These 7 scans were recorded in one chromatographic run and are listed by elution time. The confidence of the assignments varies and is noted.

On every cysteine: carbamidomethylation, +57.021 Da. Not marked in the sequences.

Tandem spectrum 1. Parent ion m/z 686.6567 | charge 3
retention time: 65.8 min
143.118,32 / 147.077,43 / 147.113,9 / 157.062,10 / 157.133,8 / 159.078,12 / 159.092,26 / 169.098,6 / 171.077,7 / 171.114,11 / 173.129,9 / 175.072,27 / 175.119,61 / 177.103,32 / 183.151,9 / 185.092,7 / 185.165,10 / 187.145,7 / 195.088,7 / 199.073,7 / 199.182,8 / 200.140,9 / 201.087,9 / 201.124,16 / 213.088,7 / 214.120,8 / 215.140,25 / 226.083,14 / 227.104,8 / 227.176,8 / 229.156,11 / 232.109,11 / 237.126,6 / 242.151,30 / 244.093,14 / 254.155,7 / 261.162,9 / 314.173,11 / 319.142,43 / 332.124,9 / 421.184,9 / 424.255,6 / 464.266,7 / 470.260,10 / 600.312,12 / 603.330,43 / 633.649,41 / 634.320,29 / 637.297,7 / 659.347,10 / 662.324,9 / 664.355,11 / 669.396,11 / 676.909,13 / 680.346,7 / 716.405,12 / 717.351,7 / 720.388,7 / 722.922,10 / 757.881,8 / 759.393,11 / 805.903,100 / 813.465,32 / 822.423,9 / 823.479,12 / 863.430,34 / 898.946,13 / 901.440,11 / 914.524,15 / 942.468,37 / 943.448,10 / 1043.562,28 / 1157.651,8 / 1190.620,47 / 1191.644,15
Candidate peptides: {"SSSADPEGHFETPIWIER": "99%"}
Theoretical neutral mass: 2056.9490 Da
Share of listed intensity explained: 48%
Protein: Neutral alpha-glucosidase AB (GANAB, Q14697)
Matched peaks: 147.077 is a2 | 157.062 is b2-H2O | 159.078 is int SA | 159.092 is W immonium | 175.072 is b2 | 175.119 is y1 | 185.092 is int DP-CO | 195.088 is int GH | 213.088 is int DP | 227.104 is int PE | 244.093 is b3-H2O | 421.184 is int PEGH | 603.330 is y4 | 664.355 is y10^2+ | 716.405 is y5 | 805.903 is y13^2+ | 813.465 is y6 | 863.430 is y14^2+ | 898.946 is y15^2+ | 914.524 is y7 | 942.468 is y16^2+ | 1043.562 is y8 | 1190.620 is y9

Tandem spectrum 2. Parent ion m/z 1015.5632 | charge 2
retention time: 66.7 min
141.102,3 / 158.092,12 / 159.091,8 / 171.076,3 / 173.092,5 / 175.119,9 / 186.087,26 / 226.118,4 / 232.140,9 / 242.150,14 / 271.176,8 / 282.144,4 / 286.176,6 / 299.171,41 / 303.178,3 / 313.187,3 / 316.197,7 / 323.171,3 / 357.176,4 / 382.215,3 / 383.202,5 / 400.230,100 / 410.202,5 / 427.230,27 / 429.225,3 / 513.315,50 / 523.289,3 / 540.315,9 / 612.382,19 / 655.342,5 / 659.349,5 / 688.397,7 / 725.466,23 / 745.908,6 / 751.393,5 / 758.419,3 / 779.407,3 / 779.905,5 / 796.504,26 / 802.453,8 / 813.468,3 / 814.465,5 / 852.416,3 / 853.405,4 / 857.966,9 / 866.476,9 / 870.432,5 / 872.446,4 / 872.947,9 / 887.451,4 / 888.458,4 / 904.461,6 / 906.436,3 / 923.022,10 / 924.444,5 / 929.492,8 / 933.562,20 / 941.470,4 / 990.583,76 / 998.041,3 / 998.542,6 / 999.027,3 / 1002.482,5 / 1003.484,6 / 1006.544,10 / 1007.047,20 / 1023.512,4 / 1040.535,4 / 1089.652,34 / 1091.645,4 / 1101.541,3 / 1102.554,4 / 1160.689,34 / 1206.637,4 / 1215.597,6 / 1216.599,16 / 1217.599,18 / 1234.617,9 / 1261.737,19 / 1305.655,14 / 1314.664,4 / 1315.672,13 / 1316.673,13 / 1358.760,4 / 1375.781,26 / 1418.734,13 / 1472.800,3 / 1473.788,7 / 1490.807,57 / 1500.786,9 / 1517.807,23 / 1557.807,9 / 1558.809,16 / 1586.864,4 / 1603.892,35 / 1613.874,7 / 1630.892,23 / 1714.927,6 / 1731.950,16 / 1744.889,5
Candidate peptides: {"NALQIN(+0.98)NTAVGHALVLPAGR": "99%"}
Theoretical neutral mass: 2029.1069 Da
Share of listed intensity explained: 82%
Protein: Collagen alpha-3(VI) chain (COL6A3, P12111)
Matched peaks: 158.092 is a2 | 173.092 is int TA | 175.119 is y1 | 186.087 is b2 | 226.118 is int PAG | 232.140 is y2 | 242.150 is int LQ | 271.176 is a3 | 282.144 is b3-NH3 | 299.171 is b3 | 303.178 is y3 | 313.187 is int ALQ | 357.176 is int QIN(+0.98) | 383.202 is y4-NH3 | 400.230 is y4 | 410.202 is b4-NH3 | 427.230 is b4 | 513.315 is y5 | 523.289 is b5-NH3 | 540.315 is b5 | 612.382 is y6 | 655.342 is b6 | 688.397 is y14^2+ | 725.466 is y7 | 745.908 is y15^2+ | 796.504 is y8 | 802.453 is y16^2+ | 852.416 is b8-H2O | 853.405 is b8-NH3 | 857.966 is y17-NH3^2+ | 866.476 is y17^2+ | 870.432 is b8 | 923.022 is y18^2+ | 924.444 is b9-NH3 | 933.562 is y9 | 941.470 is b9 | 990.583 is y10 | 1007.047 is prec-NH3^2+ | 1023.512 is b10-NH3 | 1040.535 is b10 | 1089.652 is y11 | 1160.689 is y12 | 1216.599 is b12-H2O | 1217.599 is b12-NH3 | 1234.617 is b12 | 1261.737 is y13 | 1305.655 is b13 | 1358.760 is y14-NH3 | 1375.781 is y14 | 1418.734 is b14 | 1472.800 is y15-H2O | 1473.788 is y15-NH3 | 1490.807 is y15 | 1500.786 is b15-NH3 | 1517.807 is b15 | 1586.864 is y16-NH3 | 1603.892 is y16 | 1613.874 is b16-NH3 | 1630.892 is b16 | 1714.927 is y17-NH3 | 1731.950 is y17

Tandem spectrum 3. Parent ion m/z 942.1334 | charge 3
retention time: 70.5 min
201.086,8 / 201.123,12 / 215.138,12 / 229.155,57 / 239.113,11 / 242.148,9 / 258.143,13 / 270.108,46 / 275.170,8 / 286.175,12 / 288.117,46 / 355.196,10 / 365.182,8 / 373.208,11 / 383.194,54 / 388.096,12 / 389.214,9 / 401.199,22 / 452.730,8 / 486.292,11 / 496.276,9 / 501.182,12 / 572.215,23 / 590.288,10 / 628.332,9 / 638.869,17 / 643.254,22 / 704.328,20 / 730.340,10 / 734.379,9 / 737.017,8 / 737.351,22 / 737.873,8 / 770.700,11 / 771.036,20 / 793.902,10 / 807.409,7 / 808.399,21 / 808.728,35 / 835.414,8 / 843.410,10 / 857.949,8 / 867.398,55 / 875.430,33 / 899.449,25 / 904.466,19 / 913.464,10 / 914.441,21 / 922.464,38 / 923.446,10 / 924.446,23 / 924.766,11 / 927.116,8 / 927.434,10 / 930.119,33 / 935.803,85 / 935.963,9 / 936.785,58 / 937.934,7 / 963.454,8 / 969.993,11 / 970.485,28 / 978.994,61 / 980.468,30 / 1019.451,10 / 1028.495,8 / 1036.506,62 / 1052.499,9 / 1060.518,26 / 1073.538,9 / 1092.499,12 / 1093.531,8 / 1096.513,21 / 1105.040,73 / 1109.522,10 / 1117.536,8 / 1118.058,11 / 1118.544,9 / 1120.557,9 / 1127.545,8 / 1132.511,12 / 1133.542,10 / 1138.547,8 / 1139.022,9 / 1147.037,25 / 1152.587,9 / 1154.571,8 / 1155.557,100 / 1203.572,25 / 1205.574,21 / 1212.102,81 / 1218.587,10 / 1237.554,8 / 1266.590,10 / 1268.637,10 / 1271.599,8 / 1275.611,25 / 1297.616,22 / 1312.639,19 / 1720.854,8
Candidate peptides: {"EASILTHDSSIRYLQEIYNSNNQK at M+1": "90%"}
Theoretical neutral mass: 2822.3835 Da
Share of listed intensity explained: 57%
Protein: Fibrinogen gamma chain (FGG, P02679)
Matched peaks: 201.086 is b2 | 201.123 is int SI | 215.138 is int LT | 239.113 is int TH | 242.148 is int LQ | 258.143 is y2-NH3 | 270.108 is b3-H2O | 275.170 is y2 | 288.117 is b3 | 373.208 is a4 | 383.194 is b4-H2O | 389.214 is y3 | 401.199 is b4 | 496.276 is b5-H2O | 590.288 is y5 | 704.328 is y6 | 734.379 is b7-H2O | 793.902 is b14^2+ | 835.414 is y13^2+ | 857.949 is b15^2+ | 867.398 is y7 | 913.464 is b16-H2O^2+ | 922.464 is b16^2+ | 935.803 is prec-H2O^3+ | 963.454 is y8-NH3 | 969.993 is b17-H2O^2+ | 970.485 is b17-NH3^2+ | 978.994 is b17^2+ | 980.468 is y8 | 1036.506 is y17^2+ | 1060.518 is b18^2+ | 1092.499 is y9-NH3 | 1096.513 is y18-NH3^2+ | 1105.040 is y18^2+ | 1109.522 is y9 | 1117.536 is b19^2+ | 1147.037 is y19-NH3^2+ | 1154.571 is b11 | 1155.557 is y19^2+ | 1203.572 is y20-NH3^2+ | 1212.102 is y20^2+ | 1266.590 is b22-NH3^2+ | 1268.637 is y21^2+

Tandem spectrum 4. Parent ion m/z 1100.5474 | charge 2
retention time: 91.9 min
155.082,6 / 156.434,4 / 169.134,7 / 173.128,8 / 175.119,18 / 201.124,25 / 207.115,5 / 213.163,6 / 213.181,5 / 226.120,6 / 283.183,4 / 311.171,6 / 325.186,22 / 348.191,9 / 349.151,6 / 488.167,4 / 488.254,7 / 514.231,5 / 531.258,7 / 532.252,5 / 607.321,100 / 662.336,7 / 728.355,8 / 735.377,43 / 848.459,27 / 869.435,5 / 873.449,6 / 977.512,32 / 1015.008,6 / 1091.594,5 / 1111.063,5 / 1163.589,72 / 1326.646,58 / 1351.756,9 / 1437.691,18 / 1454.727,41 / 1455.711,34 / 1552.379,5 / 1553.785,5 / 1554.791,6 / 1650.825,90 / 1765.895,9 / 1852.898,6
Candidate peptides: {"SLFSNPVQYWEIQPSTFR at M+1": "90%"}
Theoretical neutral mass: 2198.0797 Da
Share of listed intensity explained: 81%
Protein: Decorin (DCN, P07585)
Matched peaks: 173.128 is a2 | 175.119 is y1 | 201.124 is b2 | 226.120 is int QP | 311.171 is int NPV | 325.186 is int PVQ | 348.191 is b3 | 349.151 is int FSN | 488.254 is int PVQY | 531.258 is b5-H2O | 607.321 is y5 | 728.355 is b7-NH3 | 735.377 is y6 | 848.459 is y7 | 873.449 is b8 | 977.512 is y8 | 1163.589 is y9 | 1326.646 is y10 | 1437.691 is y11-NH3 | 1454.727 is y11 | 1553.785 is y12 | 1554.791 is y12 isotope | 1650.825 is y13

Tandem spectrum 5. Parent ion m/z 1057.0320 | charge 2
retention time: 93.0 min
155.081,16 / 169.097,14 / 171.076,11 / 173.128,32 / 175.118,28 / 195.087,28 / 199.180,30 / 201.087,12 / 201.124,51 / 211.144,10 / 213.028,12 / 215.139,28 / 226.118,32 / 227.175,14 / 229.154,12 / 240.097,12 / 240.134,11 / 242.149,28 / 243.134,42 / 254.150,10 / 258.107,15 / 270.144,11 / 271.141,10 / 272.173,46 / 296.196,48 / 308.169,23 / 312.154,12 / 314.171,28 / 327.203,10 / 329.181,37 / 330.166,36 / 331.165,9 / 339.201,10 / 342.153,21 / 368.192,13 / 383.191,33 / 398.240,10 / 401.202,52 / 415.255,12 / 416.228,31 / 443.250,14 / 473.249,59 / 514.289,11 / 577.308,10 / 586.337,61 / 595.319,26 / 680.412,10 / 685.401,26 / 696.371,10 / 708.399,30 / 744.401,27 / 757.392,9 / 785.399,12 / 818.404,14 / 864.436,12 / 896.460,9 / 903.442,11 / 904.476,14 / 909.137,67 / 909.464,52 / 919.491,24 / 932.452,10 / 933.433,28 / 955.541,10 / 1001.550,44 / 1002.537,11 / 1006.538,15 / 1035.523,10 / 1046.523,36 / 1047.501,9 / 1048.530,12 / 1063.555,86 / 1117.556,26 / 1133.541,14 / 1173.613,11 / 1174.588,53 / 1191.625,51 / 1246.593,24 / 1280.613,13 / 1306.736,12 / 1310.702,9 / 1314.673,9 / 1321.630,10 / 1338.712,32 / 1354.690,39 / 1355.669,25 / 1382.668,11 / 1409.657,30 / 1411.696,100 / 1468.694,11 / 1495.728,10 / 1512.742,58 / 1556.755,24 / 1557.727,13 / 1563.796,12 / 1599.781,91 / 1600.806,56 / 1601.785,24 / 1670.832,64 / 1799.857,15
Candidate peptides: {"LSLEASTGYQGSSFVLGHFI": "99%"}
Theoretical neutral mass: 2112.0528 Da
Share of listed intensity explained: 45%
Protein: Protein-glutamine gamma-glutamyltransferase 2 (TGM2, P21980)
Matched peaks: 173.128 is a2 | 201.124 is b2 | 296.196 is b3-H2O | 308.169 is int LGH | 312.154 is int SLE-H2O | 314.171 is int LEA | 330.166 is int SLE | 342.153 is int GHF | 401.202 is int SLEA | 415.255 is a4 | 416.228 is y3 | 443.250 is b4 | 473.249 is y4 | 514.289 is b5 | 586.337 is y5 | 685.401 is y6 | 919.491 is y8 | 1006.538 is y9 | 1048.530 is prec-NH3^2+ | 1063.555 is y10 | 1173.613 is y11-H2O | 1174.588 is y11-NH3 | 1191.625 is y11 | 1354.690 is y12 | 1411.696 is y13 | 1495.728 is y14-NH3 | 1512.742 is y14 | 1599.781 is y15 | 1670.832 is y16 | 1799.857 is y17

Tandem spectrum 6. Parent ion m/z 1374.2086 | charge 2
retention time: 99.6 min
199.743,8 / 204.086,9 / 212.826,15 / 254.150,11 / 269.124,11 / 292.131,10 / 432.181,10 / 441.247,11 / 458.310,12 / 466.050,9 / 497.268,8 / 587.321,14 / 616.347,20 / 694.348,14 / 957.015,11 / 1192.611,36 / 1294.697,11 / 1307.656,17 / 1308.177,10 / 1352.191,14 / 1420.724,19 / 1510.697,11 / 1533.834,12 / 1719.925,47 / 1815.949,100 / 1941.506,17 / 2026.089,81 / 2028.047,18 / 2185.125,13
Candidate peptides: {"LSAYQGTPLPANILDWQALNYEIR at M+1": "60%", "LSAYQ(+0.98)GTPLPANILDWQALNYEIR": "30%"}
Protein: Serum amyloid P-component (APCS, P02743)
Matched peaks (best match): 254.150 is b3-H2O | 292.131 is int YQ | 694.348 is y5 | 1192.611 is y9 | 1307.656 is y10 | 1308.177 is y23-H2O^2+ | 1420.724 is y11 | 1533.834 is y12 | 1815.949 is y15 | 2026.089 is y17

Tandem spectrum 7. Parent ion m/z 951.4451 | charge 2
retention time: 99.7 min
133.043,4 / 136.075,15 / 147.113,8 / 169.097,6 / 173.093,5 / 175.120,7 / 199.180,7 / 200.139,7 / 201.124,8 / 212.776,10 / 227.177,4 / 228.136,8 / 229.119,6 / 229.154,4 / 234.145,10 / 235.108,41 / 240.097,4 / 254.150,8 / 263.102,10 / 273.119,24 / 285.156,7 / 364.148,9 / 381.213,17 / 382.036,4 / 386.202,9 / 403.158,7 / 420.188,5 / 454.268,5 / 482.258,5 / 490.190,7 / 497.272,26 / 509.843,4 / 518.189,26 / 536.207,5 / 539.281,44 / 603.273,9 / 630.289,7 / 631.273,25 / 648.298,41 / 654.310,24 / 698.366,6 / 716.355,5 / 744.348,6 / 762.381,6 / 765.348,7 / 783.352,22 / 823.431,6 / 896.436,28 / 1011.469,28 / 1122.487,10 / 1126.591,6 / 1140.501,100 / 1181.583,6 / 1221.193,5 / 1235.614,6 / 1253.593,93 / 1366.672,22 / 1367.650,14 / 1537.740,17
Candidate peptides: {"DFTGNLIEDIEDGTFSK at M+1": "90%"}
Theoretical neutral mass: 1899.8738 Da
Share of listed intensity explained: 78%
Protein: Mimecan (OGN, P20774)
Matched peaks: 147.113 is y1 | 199.180 is int LI-CO | 200.139 is int NL-CO | 201.124 is int DI-CO | 227.177 is int LI | 228.136 is int NL | 229.119 is int DI | 234.145 is y2 | 235.108 is a2 | 263.102 is b2 | 273.119 is int TGN | 285.156 is int GNL | 364.148 is b3 | 381.213 is y3 | 386.202 is int TGNL | 403.158 is b4-H2O | 420.188 is int FTGN | 482.258 is y4 | 518.189 is b5-NH3 | 539.281 is y5 | 630.289 is b6-H2O | 631.273 is b6-NH3 | 648.298 is b6 | 654.310 is y6 | 765.348 is y7-H2O | 783.352 is y7 | 896.436 is y8 | 1011.469 is y9 | 1122.487 is y10-H2O | 1140.501 is y10 | 1253.593 is y11 | 1366.672 is y12 | 1537.740 is y14

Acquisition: Derived from Homo sapiens. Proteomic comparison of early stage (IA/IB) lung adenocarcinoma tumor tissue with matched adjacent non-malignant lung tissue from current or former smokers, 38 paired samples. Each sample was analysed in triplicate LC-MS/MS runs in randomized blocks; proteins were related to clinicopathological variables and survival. Recorded for this sample: material: lung tissue; clinical group: adjacent non-malignant lung tissue; method: nanoLC-MS/MS, Q Exactive Plus, data-dependent, label-free. Fragmentation was done with HCD.